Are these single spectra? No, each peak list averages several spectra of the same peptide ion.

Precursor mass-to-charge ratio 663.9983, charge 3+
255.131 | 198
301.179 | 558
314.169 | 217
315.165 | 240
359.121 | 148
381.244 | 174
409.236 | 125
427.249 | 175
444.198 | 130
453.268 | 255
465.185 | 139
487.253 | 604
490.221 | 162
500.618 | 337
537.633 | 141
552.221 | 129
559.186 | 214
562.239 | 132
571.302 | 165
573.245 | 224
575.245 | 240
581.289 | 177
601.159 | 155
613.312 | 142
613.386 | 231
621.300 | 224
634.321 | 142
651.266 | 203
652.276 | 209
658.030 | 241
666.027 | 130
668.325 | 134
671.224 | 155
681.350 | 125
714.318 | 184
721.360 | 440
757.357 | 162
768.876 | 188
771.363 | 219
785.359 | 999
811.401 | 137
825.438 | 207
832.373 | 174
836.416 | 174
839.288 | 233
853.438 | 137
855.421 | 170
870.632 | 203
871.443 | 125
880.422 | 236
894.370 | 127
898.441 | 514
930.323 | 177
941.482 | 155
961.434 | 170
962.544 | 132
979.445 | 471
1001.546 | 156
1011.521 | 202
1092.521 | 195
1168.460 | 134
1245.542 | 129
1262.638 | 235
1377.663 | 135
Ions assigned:
mz,ion
301.179,y3
314.169,b3
359.121,int. N(+0.98)ADG
409.236,b4-H2O
427.249,b4
487.253,y4
490.221,y8 2+
613.312,b6
634.321,y5
721.360,y6
757.357,a8
785.359,b8
832.373,y7-H2O
880.422,b9-H2O
898.441,b9
961.434,y8-H2O
979.445,y8
1011.521,b10
1092.521,y9
1262.638,y11
1377.663,y12
Ranked matches:
1. EALIN(+0.98)ADGIIEESFWPGK (confidence 99%)
Molecular formula: C91H136N20O30
Theoretical neutral mass: 1988.9731 Da
Bond coverage: 11 of 17
Residues whose order the peaks leave open: E1-L3, N5-A6, P16-K18

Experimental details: The specimen is from Zea mays. MS/MS fragmentation: CID.